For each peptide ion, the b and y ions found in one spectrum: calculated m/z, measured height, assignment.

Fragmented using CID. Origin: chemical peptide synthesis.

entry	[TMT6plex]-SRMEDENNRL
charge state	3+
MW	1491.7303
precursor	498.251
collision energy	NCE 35
ProductMz	Intensity	ion
237.1553	6.2	b2²⁺
367.1968	31.2	b4²⁺
402.2459	6.2	y3
424.7103	100.0	b5²⁺
445.2041	6.2	y7²⁺
473.3033	25.0	b2
489.2316	37.5	b6²⁺
516.2889	18.8	y4
546.2531	25.0	b7²⁺
603.2745	25.0	b8²⁺
645.3315	50.0	y5
760.3584	12.5	y6
//

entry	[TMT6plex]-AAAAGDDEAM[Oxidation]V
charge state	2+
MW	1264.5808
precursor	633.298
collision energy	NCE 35
ProductMz	Intensity	ion
265.1216	31.6	y2
301.2073	63.2	b1
336.1588	15.8	y3
372.2444	89.5	b2
443.2816	100.0	b3
465.2014	10.5	y4
514.3187	26.3	b4
571.3401	36.9	b5
580.2283	52.6	y5
686.3671	15.8	b6
695.2552	5.3	y6
752.2767	15.8	y7
801.3940	15.8	b7
823.3138	21.1	y8
894.3510	10.5	y9
930.4366	42.1	b8
965.3881	15.8	y10
1001.4737	100.0	b9
//

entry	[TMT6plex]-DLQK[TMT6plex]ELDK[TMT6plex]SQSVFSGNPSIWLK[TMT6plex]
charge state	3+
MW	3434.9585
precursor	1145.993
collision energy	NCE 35
ProductMz	Intensity	ion
345.1971	62.5	b1
376.2757	25.0	y1
489.3598	12.5	y2
650.8793	12.5	b7²⁺
675.4391	37.5	y3
829.5082	12.5	b8²⁺
873.0242	25.0	b9²⁺
937.0535	12.5	b10²⁺
972.6080	75.0	y6
980.5695	25.0	b11²⁺
1030.1038	25.0	b12²⁺
1068.6145	100.0	y15²⁺
1072.6403	25.0	b5
1086.6509	12.5	y7
1103.6379	37.5	b13²⁺
1230.7043	25.0	y9
1232.6862	100.0	b16²⁺
1300.7513	87.5	b7
1377.7728	25.0	y10
1381.2706	25.0	b19²⁺
1530.8523	12.5	b21²⁺
//

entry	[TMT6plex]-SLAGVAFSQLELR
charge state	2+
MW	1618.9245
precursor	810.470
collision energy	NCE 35
ProductMz	Intensity	ion
288.2030	44.0	y2
317.2022	29.0	b1
417.2456	5.0	y3
430.2863	49.0	b2
482.2665	2.0	y8²⁺
501.3234	63.0	b3
530.3297	8.0	y4
558.3448	56.0	b4
657.4133	84.0	b5
658.3882	23.0	y5
728.4504	72.0	b6
745.4203	29.0	y6
875.5188	39.0	b7
892.4887	47.0	y7
962.5508	13.0	b8
963.5258	94.0	y8
1062.5942	23.0	y9
1090.6094	17.0	b9
1119.6157	100.0	y10
1190.6528	80.0	y11
1203.6935	20.0	b10
1303.7368	35.0	y12
1332.7361	78.0	b11
1445.8202	21.0	b12
//

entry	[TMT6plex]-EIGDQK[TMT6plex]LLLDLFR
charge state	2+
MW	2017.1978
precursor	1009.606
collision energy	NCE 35
ProductMz	Intensity	ion
322.1874	1.0	y2
359.2128	19.0	b1
435.2714	87.0	y3
445.2789	3.0	y7²⁺
472.2969	15.0	b2
529.3184	8.0	b3
550.2984	10.0	y4
565.3345	6.0	b6²⁺
621.8765	10.0	b7²⁺
623.9079	6.0	y8²⁺
644.3453	85.0	b4
663.3824	11.0	y5
678.4186	26.0	b8²⁺
687.9371	98.0	y9²⁺
734.9606	12.0	b9²⁺
745.4506	7.0	y10²⁺
772.4039	11.0	b5
773.9614	12.0	y11²⁺
776.4665	14.0	y6
792.4741	47.0	b10²⁺
830.5034	51.0	y12²⁺
849.0161	29.0	b11²⁺
889.5505	21.0	y7
922.5503	32.0	b12²⁺
1129.6617	14.0	b6
1242.7458	20.0	b7
1246.8085	12.0	y8
1355.8298	19.0	b8
1374.8671	78.0	y9
1468.9139	15.0	b9
1489.8939	8.0	y10
1546.9154	19.0	y11
1583.9409	100.0	b10
1659.9995	15.0	y12
1697.0249	7.0	b11
1844.0934	14.0	b12
//

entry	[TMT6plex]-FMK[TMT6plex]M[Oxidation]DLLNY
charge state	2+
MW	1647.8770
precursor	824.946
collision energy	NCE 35
ProductMz	Intensity	ion
296.1241	1.0	y2
377.2386	6.0	b1
506.7898	3.0	b4²⁺
508.2791	2.0	b2
522.2922	2.0	y4
564.3033	75.0	b5²⁺
620.8453	28.0	b6²⁺
677.3874	50.0	b7²⁺
734.4088	100.0	b8²⁺
784.3546	45.0	y6
865.5370	5.0	b3
1012.5724	1.0	b4
1127.5994	6.0	b5
1141.6124	4.0	y7
1240.6833	2.0	b6
1272.6530	6.0	y8
1353.7675	4.0	b7
//

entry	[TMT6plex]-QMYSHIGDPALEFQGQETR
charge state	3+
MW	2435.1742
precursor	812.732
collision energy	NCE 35
ProductMz	Intensity	ion
276.1666	2.0	y2
358.2288	3.0	b1
405.2092	1.0	y3
438.7154	28.0	b5²⁺
489.2693	4.0	b2
495.2574	9.0	b6²⁺
523.7682	6.0	b7²⁺
533.2678	1.0	y4
581.2816	100.0	b8²⁺
590.2892	12.0	y5
629.8080	5.0	b9²⁺
638.3200	16.0	y11²⁺
652.3326	10.0	b3
665.3266	21.0	b10²⁺
695.8335	2.0	y12²⁺
718.3478	9.0	y6
721.8686	17.0	b11²⁺
724.3442	2.0	y13²⁺
739.3646	19.0	b4
780.8863	17.0	y14²⁺
786.3899	27.0	b12²⁺
849.4157	2.0	y15²⁺
859.9241	6.0	b13²⁺
865.4163	19.0	y7
876.4235	15.0	b5
923.9534	12.0	b14²⁺
952.4641	3.0	b15²⁺
974.4634	1.0	y17²⁺
989.5076	5.0	b6
994.4589	20.0	y8
1016.4934	4.0	b16²⁺
1039.9836	1.0	y18²⁺
1046.5291	2.0	b7
1081.0148	9.0	b17²⁺
1107.5430	11.0	y9
1131.5386	4.0	b18²⁺
1161.5560	18.0	b8
1178.5801	3.0	y10
1258.6088	2.0	b9
1275.6328	41.0	y11
1390.6598	3.0	y12
1447.6812	10.0	y13
1560.7653	1.0	y14
//

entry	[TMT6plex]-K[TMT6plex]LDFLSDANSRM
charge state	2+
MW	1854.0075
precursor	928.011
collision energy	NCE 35
ProductMz	Intensity	ion
393.1915	2.0	y3
447.2109	13.0	y8²⁺
507.2344	2.0	y4
578.2715	72.0	y5
581.8654	3.0	b6²⁺
587.4281	22.0	b1
634.8006	2.0	y11²⁺
639.3789	13.0	b7²⁺
674.8975	5.0	b8²⁺
693.2985	4.0	y6
700.5121	10.0	b2
731.9189	11.0	b9²⁺
775.4349	7.0	b10²⁺
780.3305	10.0	y7
815.5391	100.0	b3
853.4855	37.0	b11²⁺
893.4146	7.0	y8
962.6075	8.0	b4
1040.4829	83.0	y9
1075.6915	9.0	b5
1155.5099	10.0	y10
1162.7236	4.0	b6
1268.5940	11.0	y11
1277.7506	71.0	b7
1348.7877	3.0	b8
1462.8306	3.0	b9
1549.8627	2.0	b10
//

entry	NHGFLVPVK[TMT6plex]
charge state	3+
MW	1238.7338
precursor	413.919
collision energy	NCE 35
ProductMz	Intensity	ion
286.7021	100.0	y3²⁺
334.6794	10.0	b6²⁺
336.2363	1.0	y4²⁺
376.2757	5.0	y1
383.2057	5.0	b7²⁺
432.7400	2.0	b8²⁺
475.3441	3.0	y2
569.2831	6.0	b5
572.3969	15.0	y3
668.3515	40.0	b6
//

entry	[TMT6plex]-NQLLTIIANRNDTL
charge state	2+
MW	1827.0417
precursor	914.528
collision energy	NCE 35
ProductMz	Intensity	ion
344.2131	5.0	b1
472.2717	10.0	b2
515.2880	3.0	y9²⁺
585.3558	14.0	b3
618.3206	2.0	y5
683.9221	12.0	b10²⁺
698.4398	14.0	b4
732.3635	4.0	y6
740.9435	4.0	b11²⁺
742.9252	2.0	y13²⁺
798.4570	100.0	b12²⁺
799.4875	18.0	b5
803.4006	11.0	y7
848.9808	24.0	b13²⁺
1025.6556	14.0	b7
1029.5687	7.0	y9
1096.6927	5.0	b8
1130.6165	14.0	y10
1210.7357	2.0	b9
1243.7004	11.0	y11
1356.7845	6.0	y12
1366.8368	1.0	b10
1484.8431	3.0	y13
//

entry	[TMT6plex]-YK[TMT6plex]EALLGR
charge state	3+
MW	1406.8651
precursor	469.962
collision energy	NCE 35
ProductMz	Intensity	ion
173.1159	1.0	y3²⁺
175.1190	9.0	y1
232.1404	2.0	y2
329.6978	1.0	y6²⁺
345.2245	5.0	y3
375.7494	14.0	b2²⁺
393.2336	1.0	b1
440.2707	72.0	b3²⁺
458.3085	10.0	y4
475.7892	41.0	b4²⁺
529.3456	26.0	y5
532.3312	100.0	b5²⁺
588.8733	55.0	b6²⁺
617.3840	50.0	b7²⁺
658.3882	7.0	y6
950.5712	1.0	b4
//

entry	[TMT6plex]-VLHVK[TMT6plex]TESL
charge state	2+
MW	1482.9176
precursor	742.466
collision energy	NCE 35
ProductMz	Intensity	ion
329.2386	33.0	b1
442.3227	34.0	b2
518.3576	39.0	b5²⁺
521.8083	4.0	y7²⁺
568.8814	16.0	b6²⁺
578.3504	9.0	y8²⁺
579.3816	32.0	b3
633.4027	100.0	b7²⁺
676.9188	42.0	b8²⁺
678.4500	32.0	b4
806.4821	44.0	y5
905.5505	37.0	y6
1042.6094	55.0	y7
1155.6935	45.0	y8
//

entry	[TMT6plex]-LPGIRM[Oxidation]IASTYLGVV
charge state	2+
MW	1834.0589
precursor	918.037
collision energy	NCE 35
ProductMz	Intensity	ion
343.2543	16.7	b1
643.3786	6.7	b10²⁺
724.9103	26.7	b11²⁺
781.4523	40.0	b12²⁺
809.9631	90.0	b13²⁺
859.4973	100.0	b14²⁺
1492.8192	13.3	y14
//

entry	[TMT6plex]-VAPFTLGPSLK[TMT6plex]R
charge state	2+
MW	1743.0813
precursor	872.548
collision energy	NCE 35
ProductMz	Intensity	ion
329.2386	37.0	b1
400.2757	49.0	b2
443.7872	2.0	y6²⁺
497.3285	2.0	b3
532.3768	4.0	y2
550.8531	2.0	y8²⁺
644.3969	10.0	b4
645.4609	6.0	y3
672.9137	37.0	y10²⁺
708.4323	40.0	y11²⁺
732.4929	3.0	y4
745.4446	19.0	b5
785.4921	15.0	b11²⁺
829.5457	20.0	y5
858.5287	14.0	b6
886.5671	40.0	y6
915.5501	15.0	b7
999.6512	15.0	y7
1099.6349	3.0	b9
1100.6989	13.0	y8
1212.7190	2.0	b10
1247.7673	5.0	y9
1344.8201	100.0	y10
1415.8572	51.0	y11
1569.9769	11.0	b11
//